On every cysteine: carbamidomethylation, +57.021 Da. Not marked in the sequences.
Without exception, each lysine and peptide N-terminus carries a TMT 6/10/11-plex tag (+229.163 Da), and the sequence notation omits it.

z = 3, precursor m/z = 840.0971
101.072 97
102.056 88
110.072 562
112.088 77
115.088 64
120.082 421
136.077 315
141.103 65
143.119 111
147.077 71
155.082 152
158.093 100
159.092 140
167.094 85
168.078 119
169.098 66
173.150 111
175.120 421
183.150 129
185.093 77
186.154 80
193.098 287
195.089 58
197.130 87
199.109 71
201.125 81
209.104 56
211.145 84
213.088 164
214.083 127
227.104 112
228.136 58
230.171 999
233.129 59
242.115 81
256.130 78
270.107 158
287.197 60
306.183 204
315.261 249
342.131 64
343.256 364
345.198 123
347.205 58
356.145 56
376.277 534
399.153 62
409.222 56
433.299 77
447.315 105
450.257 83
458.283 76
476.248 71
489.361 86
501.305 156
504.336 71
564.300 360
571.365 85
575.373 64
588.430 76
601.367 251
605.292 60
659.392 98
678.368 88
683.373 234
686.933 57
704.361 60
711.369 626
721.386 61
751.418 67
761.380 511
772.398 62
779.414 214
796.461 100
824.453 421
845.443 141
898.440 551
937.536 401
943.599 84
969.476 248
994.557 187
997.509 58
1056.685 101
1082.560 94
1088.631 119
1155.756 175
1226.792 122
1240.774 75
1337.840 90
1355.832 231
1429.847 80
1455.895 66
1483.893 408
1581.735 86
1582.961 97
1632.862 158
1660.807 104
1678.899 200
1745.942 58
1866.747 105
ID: GYNFILGPDETLAHGVEETAR - 99%
Formula: C109[13C]4H173N28[15N]O36
Monoisotopic mass: 2517.2703 Da
Explained intensity: 47%
Cleavages seen: 16 of 20
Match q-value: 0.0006
Protein match: Glucoamylase (H16_A0429, Q0KEJ2)
Residues: 202-222
Neutral mass: 2517.269 Da
Order not fixed by the main ion series: P8-T11, T19-A20
Identified fragments:
intact tag	230.171
b4	711.369
H immonium	110.072
y8	898.440
y7	761.380
b5	824.453
F immonium	120.082
y1	175.120
b6	937.536
b3	564.300
Y immonium	136.077
y9	969.476
a4	683.373
b7	994.557
int GPD	270.107
y1-NH3	158.093
a5	796.461
y10	1082.560
E immonium	102.056
y15	1581.735
b2	450.257
R-NH3 immonium	112.088
y4	476.248
int PDE	342.131
int GPDE	399.153
y5	605.292
y6	704.361
b1	287.197
y3	347.205

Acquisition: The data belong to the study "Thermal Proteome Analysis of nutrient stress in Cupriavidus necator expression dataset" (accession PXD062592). Sample: Cupriavidus necator H16. Sample conditions: strain: H16; material: cells. The protein sample was treated with trypsin for digestion. Instrument for these spectra: Q Exactive. Fragment m/z values are singly charged equivalents where a charge could be assigned, and as recorded otherwise.